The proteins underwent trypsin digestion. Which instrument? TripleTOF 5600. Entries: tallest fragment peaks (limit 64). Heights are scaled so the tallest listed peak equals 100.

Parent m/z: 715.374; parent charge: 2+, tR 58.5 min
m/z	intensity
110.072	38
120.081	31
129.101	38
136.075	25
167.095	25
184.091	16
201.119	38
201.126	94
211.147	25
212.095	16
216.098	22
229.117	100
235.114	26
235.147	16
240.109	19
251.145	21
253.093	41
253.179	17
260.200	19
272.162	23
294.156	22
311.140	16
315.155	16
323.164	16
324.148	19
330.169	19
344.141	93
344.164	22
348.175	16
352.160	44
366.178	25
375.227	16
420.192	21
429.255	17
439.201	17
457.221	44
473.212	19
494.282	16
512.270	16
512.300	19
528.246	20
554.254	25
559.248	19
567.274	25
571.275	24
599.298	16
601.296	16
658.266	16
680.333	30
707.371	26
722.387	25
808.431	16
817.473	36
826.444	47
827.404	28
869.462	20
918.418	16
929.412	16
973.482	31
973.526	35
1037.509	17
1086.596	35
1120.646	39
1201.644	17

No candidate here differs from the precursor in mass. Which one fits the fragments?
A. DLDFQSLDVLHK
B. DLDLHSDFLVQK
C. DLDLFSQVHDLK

C, i.e. DLDLFSQVHDLK.

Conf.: 99%
Annotated peaks:
m/z 110.072: immonium H
m/z 120.081: immonium F
m/z 129.101: y_1-H2O
m/z 201.126: a_2
m/z 229.117: b_2
m/z 260.200: y_2
m/z 344.141: b_3
m/z 352.160: internal VHD
m/z 366.178: internal HDL
m/z 375.227: y_3
m/z 457.221: b_4
m/z 722.387: y_6-NH3
m/z 808.431: y_7-H2O
m/z 826.444: y_7
m/z 973.526: y_8
m/z 1037.509: b_9-H2O
m/z 1086.596: y_9
m/z 1201.644: y_10